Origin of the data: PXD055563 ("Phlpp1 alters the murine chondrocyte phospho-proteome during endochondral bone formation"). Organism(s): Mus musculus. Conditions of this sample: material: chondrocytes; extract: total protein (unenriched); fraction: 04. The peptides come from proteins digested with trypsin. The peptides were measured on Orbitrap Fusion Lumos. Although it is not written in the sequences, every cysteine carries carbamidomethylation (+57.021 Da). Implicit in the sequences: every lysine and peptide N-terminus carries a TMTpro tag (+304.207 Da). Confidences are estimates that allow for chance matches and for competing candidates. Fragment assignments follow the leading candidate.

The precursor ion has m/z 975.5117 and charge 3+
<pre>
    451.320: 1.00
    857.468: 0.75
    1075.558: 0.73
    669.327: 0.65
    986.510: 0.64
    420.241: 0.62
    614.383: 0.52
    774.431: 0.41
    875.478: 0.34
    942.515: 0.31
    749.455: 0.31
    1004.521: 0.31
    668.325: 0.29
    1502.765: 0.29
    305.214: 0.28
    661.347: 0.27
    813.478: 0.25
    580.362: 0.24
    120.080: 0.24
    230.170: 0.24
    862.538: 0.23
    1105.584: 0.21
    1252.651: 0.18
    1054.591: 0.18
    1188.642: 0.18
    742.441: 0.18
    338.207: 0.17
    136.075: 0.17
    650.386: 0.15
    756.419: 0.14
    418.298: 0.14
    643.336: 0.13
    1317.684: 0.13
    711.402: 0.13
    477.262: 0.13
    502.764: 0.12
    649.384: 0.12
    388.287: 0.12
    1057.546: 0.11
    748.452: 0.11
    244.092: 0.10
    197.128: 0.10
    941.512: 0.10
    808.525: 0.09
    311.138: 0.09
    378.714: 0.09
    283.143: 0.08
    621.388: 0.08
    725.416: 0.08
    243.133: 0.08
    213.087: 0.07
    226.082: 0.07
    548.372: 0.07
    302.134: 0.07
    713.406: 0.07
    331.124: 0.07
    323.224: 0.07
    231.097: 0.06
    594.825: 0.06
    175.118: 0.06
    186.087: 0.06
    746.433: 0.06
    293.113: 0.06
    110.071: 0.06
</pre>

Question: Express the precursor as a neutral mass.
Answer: Multiplying (m/z − 1.00728) by 3 gives a neutral mass of 2923.513 Da.

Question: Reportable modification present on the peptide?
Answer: Yes. What should be reported: deamidation on N1.

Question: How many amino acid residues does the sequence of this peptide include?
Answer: Its length is 21 residues.

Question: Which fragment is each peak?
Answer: {"y1 +K": 451.320, "y2 +Y": 614.383, "y3 +Q": 742.441, "y4 +A": 813.478, "y5 +E": 942.515, "y6 +Y": 1105.584, "y7 +F": 1252.651, "b1 +N(+0.98)": 420.241, "b2 +G": 477.262, "b4 +PS": 661.347, "b5 +L": 774.431, "b6 +T": 875.478, "b7 +E": 1004.521, "b8 +A": 1075.558, "b9 +L": 1188.642, "b10 +E": 1317.684, "b12 +NA": 1502.765, "y3-NH3": 725.416, "b4-H2O": 643.336, "b5-H2O": 756.419, "b6-H2O": 857.468, "b7-H2O": 986.510, "b8-H2O": 1057.546, "a5": 746.433, "int NA": 186.087, "int TE-H2O": 213.087, "int EN-H2O": 226.082, "int TE": 231.097, "int LE": 243.133, "int EN": 244.092, "int FY-CO": 283.143, "int YE": 293.113, "int TEA": 302.134, "int FY": 311.138, "Imm-F": 120.080, "Imm-Y": 136.075, "whole tag": 305.214}

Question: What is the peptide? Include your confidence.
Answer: {"N(+0.98)GPSLTEALENAGIFYEAQYK": 0.99}

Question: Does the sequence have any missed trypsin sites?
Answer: Missed cleavages: none.

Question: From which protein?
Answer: Regulation of nuclear pre-mRNA domain-containing protein 2 (Rprd2, Q6NXI6), residues 281 to 301.